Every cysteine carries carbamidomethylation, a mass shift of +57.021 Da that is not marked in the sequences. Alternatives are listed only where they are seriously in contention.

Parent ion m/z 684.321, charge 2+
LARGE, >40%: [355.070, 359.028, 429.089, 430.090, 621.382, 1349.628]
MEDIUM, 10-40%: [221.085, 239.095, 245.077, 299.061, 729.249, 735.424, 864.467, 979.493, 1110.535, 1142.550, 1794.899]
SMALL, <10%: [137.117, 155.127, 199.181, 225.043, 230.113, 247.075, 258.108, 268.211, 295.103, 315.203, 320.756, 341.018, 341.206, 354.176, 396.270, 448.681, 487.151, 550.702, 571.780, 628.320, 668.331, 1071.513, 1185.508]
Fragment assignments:
- y1-H2O, 137.117
- y1, 155.127
- a2, 230.113
- b2, 258.108
- y2, 268.211
- int. PQQ, 354.176
- y3, 396.270
- b4-NH3, 487.151
- y5, 621.382
- b6-H2O, 729.249
- y6, 735.424
- y7, 864.467
- y8, 979.493
- y9, 1110.535
Best match: QEMDENPQQLK(+8.01) (99%)
PTMs: a heavy SILAC label on K11 | Theoretical neutral mass: 1366.6278 Da | Protein match: B-cell antigen receptor complex-associated protein beta chain (CD79B, P40259) | Measured neutral mass: 1366.627 Da | Residues whose order the peaks leave open: Q1-E2, P7-Q8

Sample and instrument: This sample is of Homo sapiens origin. Sample details: strain: Jurkat T cells with heavy-labelled Raji B cells; material: PD-1-OST affinity-purified complexes from cell lysate; extract: Strep-Tactin affinity purification. For digestion, trypsin was used. Run on Orbitrap Fusion Lumos. Fragment m/z values are singly charged equivalents where a charge could be assigned, and as recorded otherwise.